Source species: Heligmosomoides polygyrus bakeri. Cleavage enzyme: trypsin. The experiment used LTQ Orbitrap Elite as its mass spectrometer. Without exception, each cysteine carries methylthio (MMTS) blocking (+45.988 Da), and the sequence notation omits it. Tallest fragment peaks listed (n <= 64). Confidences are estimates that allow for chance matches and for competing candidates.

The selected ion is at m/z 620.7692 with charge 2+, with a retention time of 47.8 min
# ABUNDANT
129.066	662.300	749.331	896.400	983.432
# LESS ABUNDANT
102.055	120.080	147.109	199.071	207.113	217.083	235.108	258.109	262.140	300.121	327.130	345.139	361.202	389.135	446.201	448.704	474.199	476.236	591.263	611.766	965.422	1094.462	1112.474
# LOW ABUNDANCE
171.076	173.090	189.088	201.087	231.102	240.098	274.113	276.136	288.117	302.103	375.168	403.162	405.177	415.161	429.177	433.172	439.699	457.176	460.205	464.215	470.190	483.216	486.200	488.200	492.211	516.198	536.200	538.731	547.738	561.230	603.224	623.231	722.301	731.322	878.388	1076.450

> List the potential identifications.
GAESFSADDVDK
Conf.: 0.99

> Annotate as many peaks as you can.
imm(E) at 102.06, imm(F) at 120.08, b2 at 129.07, internal-AE-CO at 173.09, internal-ES-CO at 189.09, internal-ES-H2O at 199.07, internal-AE at 201.09, internal-SF-CO at 207.11, internal-ES at 217.08, internal-SF at 235.11, b3-H2O at 240.10, b3 at 258.11, y2 at 262.14, internal-AES at 288.12, b4-H2O at 327.13, b4 at 345.14, y7²⁺ at 375.17, y8-H2O²⁺ at 439.70, y8²⁺ at 448.70, a5 at 464.22, b5-H2O at 474.20, y4 at 476.24, y9-H2O²⁺ at 483.22, b5 at 492.21, y10-H2O²⁺ at 547.74, b6-H2O at 561.23, y5 at 591.26, prec-H2O²⁺ at 611.77, y6 at 662.30, y7-H2O at 731.32, y7 at 749.33, y8-H2O at 878.39, y8 at 896.40, y9-H2O at 965.42, y9 at 983.43, y10-H2O at 1094.46, y10 at 1112.47

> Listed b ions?
b2, b3, b4 and b5.

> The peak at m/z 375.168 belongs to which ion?
That's y7²⁺ at m/z 375.168, in other words the last 7 residues (SADDVDK), charge 2+.

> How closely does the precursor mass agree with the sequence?
Computed m/z 620.7700, giving -1.4 ppm error.